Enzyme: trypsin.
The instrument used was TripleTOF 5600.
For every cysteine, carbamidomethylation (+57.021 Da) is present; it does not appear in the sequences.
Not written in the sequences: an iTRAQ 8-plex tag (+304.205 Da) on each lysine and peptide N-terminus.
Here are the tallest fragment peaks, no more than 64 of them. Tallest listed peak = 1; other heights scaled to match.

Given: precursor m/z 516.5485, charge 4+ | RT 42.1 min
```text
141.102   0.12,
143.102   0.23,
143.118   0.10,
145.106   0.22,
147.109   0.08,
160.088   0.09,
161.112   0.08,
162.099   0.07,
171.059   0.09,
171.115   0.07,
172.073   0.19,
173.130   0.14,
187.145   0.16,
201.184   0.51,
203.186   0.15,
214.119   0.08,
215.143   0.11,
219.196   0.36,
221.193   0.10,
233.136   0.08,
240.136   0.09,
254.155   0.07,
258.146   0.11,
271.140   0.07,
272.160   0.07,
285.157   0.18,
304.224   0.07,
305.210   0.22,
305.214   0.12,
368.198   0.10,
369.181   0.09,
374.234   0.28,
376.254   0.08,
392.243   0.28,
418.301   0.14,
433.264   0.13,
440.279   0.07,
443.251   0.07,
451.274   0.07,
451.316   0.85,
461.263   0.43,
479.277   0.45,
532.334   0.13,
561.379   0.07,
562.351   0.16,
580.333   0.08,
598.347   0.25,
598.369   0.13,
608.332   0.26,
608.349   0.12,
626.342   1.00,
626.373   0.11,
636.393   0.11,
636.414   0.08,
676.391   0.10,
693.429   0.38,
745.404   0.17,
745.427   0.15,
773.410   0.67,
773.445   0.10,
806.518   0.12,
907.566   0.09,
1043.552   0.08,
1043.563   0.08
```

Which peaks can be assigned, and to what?
626.34  b3
451.32  y1
773.41  b4
479.28  b2
461.26  b2-H2O
693.43  y4
392.24  b1
608.33  b3-H2O
598.35  a3
305.21  intact tag
172.07  internal NG
285.16  internal NGL
562.35  y2-NH3
806.52  y5
636.39  y3
676.39  y4-NH3
907.57  y6
214.12  internal VN
1043.55  b7
271.14  internal VNG
272.16  internal GLT
451.27  a2

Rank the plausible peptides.
SSFFVNGLTLGGQK
Probability correct: 99%

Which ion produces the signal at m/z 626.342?
m/z 626.342 corresponds to b3, i.e. the first 3 residues (SSF), charge 1+.

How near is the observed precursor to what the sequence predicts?
With a calculated m/z of 516.5491, the error comes to -1.1 ppm.

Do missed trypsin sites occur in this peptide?
Missed cleavages: none.

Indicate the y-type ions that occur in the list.
y1, y3, y4, y5 and y6.